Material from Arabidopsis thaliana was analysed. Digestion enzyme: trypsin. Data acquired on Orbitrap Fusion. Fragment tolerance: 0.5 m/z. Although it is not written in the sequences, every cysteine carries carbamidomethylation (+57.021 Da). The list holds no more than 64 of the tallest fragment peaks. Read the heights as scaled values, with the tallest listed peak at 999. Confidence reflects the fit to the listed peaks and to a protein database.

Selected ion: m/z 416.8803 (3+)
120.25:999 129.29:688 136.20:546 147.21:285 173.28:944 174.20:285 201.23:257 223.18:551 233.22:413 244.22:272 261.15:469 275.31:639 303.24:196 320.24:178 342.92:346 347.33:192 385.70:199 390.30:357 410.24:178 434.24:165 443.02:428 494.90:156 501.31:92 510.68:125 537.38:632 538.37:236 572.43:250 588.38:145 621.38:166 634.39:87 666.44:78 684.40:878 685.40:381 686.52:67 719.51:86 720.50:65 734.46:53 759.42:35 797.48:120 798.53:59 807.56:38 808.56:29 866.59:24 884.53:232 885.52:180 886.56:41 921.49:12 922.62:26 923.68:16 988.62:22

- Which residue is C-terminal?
  K (lysine).

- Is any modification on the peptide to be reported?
  Nope.

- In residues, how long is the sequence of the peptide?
  10 residues in total.

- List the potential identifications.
  NSYSIFFDKK, probability 0.99

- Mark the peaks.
  120.25 → immonium F
136.20 → immonium Y
147.21 → y1
275.31 → y2
342.92 → y5^2+
390.30 → y3
434.24 → b4-H2O
443.02 → y7^2+
537.38 → y4
538.37 → y4 M+1
666.44 → y5-H2O
684.40 → y5
685.40 → y5 M+1
797.48 → y6
798.53 → y6 M+1
866.59 → y7-H2O
884.53 → y7

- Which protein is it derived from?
  Acetyl-coenzyme A carboxylase carboxyl transferase subunit beta, chloroplastic (accD, P56765), residues 92 to 101.